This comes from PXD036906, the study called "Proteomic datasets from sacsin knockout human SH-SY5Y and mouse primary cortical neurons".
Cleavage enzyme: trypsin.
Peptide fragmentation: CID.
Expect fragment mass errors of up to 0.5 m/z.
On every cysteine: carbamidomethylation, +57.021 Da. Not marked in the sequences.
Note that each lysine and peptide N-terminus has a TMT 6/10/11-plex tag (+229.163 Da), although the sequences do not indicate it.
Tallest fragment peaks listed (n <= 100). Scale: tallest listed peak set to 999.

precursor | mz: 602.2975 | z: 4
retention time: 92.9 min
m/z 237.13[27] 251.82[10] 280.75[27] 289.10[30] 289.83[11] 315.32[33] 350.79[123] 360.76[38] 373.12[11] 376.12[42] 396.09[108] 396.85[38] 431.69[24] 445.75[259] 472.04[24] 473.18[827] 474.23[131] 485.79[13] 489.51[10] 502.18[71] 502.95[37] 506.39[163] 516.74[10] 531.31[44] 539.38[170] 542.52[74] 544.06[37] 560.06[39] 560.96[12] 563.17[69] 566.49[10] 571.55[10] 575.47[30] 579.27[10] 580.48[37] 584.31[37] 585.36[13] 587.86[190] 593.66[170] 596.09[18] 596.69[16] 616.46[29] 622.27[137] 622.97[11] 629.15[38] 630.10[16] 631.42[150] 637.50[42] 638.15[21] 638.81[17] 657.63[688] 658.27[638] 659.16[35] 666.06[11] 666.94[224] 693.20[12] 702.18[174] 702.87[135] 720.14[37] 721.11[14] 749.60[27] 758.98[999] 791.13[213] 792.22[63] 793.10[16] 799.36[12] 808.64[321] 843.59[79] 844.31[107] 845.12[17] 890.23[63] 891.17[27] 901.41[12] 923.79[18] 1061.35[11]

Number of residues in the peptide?
The peptide has 17 residues.

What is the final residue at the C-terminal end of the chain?
Arginine, R.

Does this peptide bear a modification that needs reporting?
Negative.

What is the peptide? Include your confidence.
CLGCAVIEDTWHYFLHR
Posterior probability: 99%
Could also be: none

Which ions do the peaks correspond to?
445.75 b6++
506.39 y11+++
539.38 y12+++
580.48 y8++
638.15 y9++
702.18 y10++ or b4-H2O+
758.98 y11++
791.13 b5+
792.22 b5+ isotope
808.64 y12++
844.31 y13++

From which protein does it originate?
Methylsterol monooxygenase 1 (Msmo1, Q9CRA4), residues 142 to 158.

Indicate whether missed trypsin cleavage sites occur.
No, none.